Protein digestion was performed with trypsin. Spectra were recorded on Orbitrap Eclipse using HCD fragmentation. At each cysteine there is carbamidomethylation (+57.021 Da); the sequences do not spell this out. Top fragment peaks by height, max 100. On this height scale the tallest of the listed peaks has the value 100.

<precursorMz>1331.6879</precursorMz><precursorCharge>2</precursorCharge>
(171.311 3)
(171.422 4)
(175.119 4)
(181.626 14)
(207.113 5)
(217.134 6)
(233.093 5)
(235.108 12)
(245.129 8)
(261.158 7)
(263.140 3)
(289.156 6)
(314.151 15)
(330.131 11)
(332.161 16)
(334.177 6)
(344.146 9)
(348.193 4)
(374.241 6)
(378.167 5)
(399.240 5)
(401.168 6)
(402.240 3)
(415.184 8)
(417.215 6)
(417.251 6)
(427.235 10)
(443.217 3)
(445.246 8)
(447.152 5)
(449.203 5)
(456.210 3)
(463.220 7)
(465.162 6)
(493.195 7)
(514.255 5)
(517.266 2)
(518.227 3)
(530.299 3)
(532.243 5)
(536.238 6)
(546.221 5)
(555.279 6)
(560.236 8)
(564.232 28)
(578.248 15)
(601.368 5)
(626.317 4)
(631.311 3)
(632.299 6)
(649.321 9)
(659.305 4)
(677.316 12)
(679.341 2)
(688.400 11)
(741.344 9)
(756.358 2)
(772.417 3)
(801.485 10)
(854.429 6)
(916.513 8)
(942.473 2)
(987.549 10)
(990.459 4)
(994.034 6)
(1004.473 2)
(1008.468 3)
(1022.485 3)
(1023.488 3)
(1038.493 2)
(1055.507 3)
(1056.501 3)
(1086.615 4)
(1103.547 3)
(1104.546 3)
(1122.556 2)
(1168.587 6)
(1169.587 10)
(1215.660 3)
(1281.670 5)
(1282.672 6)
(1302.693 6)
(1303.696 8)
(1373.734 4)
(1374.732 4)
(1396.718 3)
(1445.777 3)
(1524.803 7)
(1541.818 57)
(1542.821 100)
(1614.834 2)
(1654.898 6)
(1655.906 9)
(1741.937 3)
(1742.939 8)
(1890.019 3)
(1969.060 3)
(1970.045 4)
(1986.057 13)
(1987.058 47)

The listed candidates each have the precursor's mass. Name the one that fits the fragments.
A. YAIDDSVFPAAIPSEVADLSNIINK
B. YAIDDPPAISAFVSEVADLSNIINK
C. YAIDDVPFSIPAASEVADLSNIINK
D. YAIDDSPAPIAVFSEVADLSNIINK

C, which is YAIDDVPFSIPAASEVADLSNIINK. Matched b and y fragment ions: 16 for A, 14 for B, 21 for C and 14 for D.

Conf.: 0.99
Assigned peaks:
m/z 1542.821: y15+ M+1
m/z 1541.818: y15+
m/z 332.161: int PFS
m/z 314.151: int PFS-H2O
m/z 578.248: b5+
m/z 1986.057: y19+
m/z 677.316: b6+
m/z 235.108: b2+
m/z 688.400: y6+
m/z 330.131: int DDV
m/z 801.485: y7+
m/z 987.549: y9+
m/z 649.321: a6+
m/z 344.146: int IDD
m/z 1655.906: y16+ M+1
m/z 1303.696: y12+ M+1
m/z 560.236: b5-H2O+
m/z 445.246: int PFSI
m/z 415.184: int AIDD
m/z 916.513: y8+
m/z 261.158: y2+
m/z 463.220: b4+
m/z 1524.803: y15-NH3+
m/z 1302.693: y12+
m/z 555.279: int PAASEV
m/z 374.241: y3+
m/z 1654.898: y16+
m/z 601.368: y5+
m/z 207.113: a2+
m/z 1374.732: y13+ M+1
m/z 1373.734: y13+
m/z 348.193: b3+
m/z 1086.615: y10+
m/z 990.459: b9-H2O+
m/z 659.305: b6-H2O+
m/z 456.210: int PAASE
m/z 1104.546: b10-H2O+ M+1
m/z 1008.468: b9+
m/z 1215.660: y11+
m/z 1741.937: y17+
m/z 443.217: int IDDV
m/z 1103.547: b10-H2O+
m/z 756.358: b7-H2O+